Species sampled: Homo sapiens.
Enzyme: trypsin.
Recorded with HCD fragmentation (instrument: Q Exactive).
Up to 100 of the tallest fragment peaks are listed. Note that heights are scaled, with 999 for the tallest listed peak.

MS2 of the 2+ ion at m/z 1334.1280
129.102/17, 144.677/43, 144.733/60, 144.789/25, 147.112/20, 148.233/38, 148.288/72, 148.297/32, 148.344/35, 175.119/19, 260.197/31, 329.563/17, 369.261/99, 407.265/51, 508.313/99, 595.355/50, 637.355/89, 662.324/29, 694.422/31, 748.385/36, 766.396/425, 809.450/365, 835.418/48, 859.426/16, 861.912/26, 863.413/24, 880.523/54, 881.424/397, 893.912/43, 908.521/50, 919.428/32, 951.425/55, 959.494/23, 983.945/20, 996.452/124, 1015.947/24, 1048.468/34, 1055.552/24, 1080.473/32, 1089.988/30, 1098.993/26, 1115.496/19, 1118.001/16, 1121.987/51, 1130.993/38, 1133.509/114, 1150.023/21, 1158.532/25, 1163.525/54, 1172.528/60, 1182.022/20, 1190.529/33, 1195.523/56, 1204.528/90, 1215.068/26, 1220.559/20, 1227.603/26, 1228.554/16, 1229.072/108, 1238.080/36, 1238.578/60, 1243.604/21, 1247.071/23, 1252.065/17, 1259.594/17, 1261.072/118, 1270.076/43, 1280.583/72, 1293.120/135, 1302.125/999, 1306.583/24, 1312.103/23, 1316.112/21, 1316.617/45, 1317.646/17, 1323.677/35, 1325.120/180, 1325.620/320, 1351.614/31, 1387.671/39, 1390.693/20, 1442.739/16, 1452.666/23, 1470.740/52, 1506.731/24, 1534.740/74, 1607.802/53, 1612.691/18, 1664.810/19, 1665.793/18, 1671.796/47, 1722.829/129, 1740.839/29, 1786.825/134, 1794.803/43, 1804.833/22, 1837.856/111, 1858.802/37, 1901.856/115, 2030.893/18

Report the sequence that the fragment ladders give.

In neutral form, the 2+ precursor at m/z 1334.1280 has a mass of 2666.241 Da.

Reading from the C-terminal end, the y series starts at water plus a proton (19.018):
y1 147.112: +128.094 = K
y2 260.197: +113.085 = L/I
y3 407.265: +147.068 = F
y4 508.313: +101.048 = T
y5 637.355: +129.042 = E
y6 766.396: +129.041 = E
y7 881.424: +115.028 = a gap consistent with D
y8 996.452: +115.028 = D
y9 1133.509: +137.057 = H
y10 1280.583: +147.074 = F
y11 1351.614: +71.031 = A
y12 1452.666: +101.052 = T
y13 1612.691: +160.025 = C(+57.02)
y15 1858.802: +246.111 = a gap, perhaps M(+15.99) + V
What remains between the final y ion and the whole peptide (MH+)? 808.45 = a stretch that the mass alone does not identify

b ions read from the N-terminal end; the starting point is a proton (1.007):
b? 369.261: +368.254 = a stretch that the mass alone does not identify
b? 595.355: +226.094 = a gap, perhaps E + P
b? 694.422: +99.067 = V
b? 809.450: +115.028 = D
b? 908.521: +99.071 = V
b? 1055.552: +147.031 = M(+15.99)
b? 1387.671: +332.119 = a stretch that the mass alone does not identify
b? 1534.740: +147.069 = F
b? 1671.796: +137.056 = H
b? 1786.825: +115.029 = D
b? 1901.856: +115.031 = a gap consistent with D
b? 2030.893: +129.037 = E

Putting the steps together: [gap 368.254][gap 226.094]VDVM(ox)C(cam)TAFHD[gap 115.031]EETFLK. This is not a full sequence. Each L may be isoleucine.

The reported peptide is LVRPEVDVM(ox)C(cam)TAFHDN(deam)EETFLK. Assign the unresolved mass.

- LVR: calculated 368.254, observed 368.254
- PE: calculated 226.095, observed 226.094
- N(deam): calculated 115.027, observed 115.031
Whole peptide: calculated 2666.236 Da, measured 2666.241.

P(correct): 99%
Ions assigned: y1-H2O (129.102); y1 (147.112); y2 (260.197); b3 (369.261); y3 (407.265); y4 (508.313); b5 (595.355); y5 (637.355); b6 (694.422); y6-H2O (748.385); y6 (766.396); b7 (809.450); y7-H2O (863.413); a8 (880.523); y7 (881.424); b15^2 (893.912); b8 (908.521); b16^2 (951.425); y8 (996.452); b17^2 (1015.947); b9 (1055.552); b18^2 (1080.473); y9-H2O (1115.496); b19-H2O^2 (1121.987); b19^2 (1130.993); y9 (1133.509); b20-H2O^2 (1195.523); b20^2 (1204.528); b21-H2O^2 (1252.065); b21^2 (1261.072); y10 (1280.583); precursor-CH4SO^2 (1302.125); b12-CH4SO (1323.677); precursor-H2O^2 (1325.120); precursor-NH3^2 (1325.620); y11 (1351.614); b12 (1387.671); y12 (1452.666); b13-CH4SO (1470.740); b13 (1534.740); b14-CH4SO (1607.802); y13 (1612.691); b14 (1671.796); b15-CH4SO (1722.829); b15 (1786.825); y15-CH4SO (1794.803); b16-CH4SO (1837.856); y15 (1858.802); b16 (1901.856); b17 (2030.893)